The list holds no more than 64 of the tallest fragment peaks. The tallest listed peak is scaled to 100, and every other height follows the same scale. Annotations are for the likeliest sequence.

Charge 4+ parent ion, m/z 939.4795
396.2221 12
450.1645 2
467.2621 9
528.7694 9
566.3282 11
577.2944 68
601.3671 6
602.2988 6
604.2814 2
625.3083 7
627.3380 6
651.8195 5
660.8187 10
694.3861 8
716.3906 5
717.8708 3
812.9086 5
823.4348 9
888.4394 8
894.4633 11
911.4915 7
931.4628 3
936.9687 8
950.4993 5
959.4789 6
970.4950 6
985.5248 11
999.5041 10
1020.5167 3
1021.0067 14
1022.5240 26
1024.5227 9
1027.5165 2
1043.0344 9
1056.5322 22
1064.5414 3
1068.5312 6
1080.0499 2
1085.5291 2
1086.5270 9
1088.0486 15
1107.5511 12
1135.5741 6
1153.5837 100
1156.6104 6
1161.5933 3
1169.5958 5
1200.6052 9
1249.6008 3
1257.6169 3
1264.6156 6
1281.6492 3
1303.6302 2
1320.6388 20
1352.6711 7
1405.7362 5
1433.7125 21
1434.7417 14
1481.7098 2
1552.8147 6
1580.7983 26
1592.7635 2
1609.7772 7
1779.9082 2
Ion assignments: int(PGLQ) = 396.2221; int(PGLQA) = 467.2621; y10 2+ = 528.7694; int(PGLQAV) = 566.3282; y11 2+ = 577.2944; y5 = 601.3671; b11 2+ = 625.3083; b5 = 627.3380; b12-H2O 2+ = 651.8195; b12 2+ = 660.8187; y6 = 716.3906; y8 = 888.4394; y9 = 959.4789; b9 = 999.5041; y10 = 1056.5322; b20-H2O 2+ = 1064.5414; b10-H2O = 1068.5312; b10 = 1086.5270; y21 2+ = 1088.0486; y11-H2O = 1135.5741; y11 = 1153.5837; y22 2+ = 1161.5933; b11 = 1249.6008; y12-NH3 = 1264.6156; y12 = 1281.6492; b12-NH3 = 1303.6302; b12 = 1320.6388; y13 = 1352.6711; a13 = 1405.7362; b13 = 1433.7125; y14 = 1481.7098; b14 = 1580.7983; y15-NH3 = 1592.7635; y15 = 1609.7772; y17 = 1779.9082
Suggested sequence: LRLEDGSLDSYALFPGLQAVQEAQPPAGDDELLAR (very strong, 99%)
PTMs: none
Molecular formula: C165H260N44O56
Precursor error: +1.0 ppm
Intensity explained: 68%
Bonds covered: 18 of 34
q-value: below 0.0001
Protein: PvdL (pvdL, Q9I157)
Organism: Pseudomonas aeruginosa
Neutral mass: 3753.889 Da
Residues whose order the peaks leave open: L1-D5, G6-D9, P15-Q18, A19-V20, G28-D29, E31-R35

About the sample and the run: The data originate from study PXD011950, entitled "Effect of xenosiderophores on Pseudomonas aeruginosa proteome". The sample was obtained from Pseudomonas aeruginosa PAO1. Recorded for this sample: strain: PAO1; material: cell lysate; medium: iron-starvation medium. Proteins were proteolysed with trypsin. Run on Q Exactive.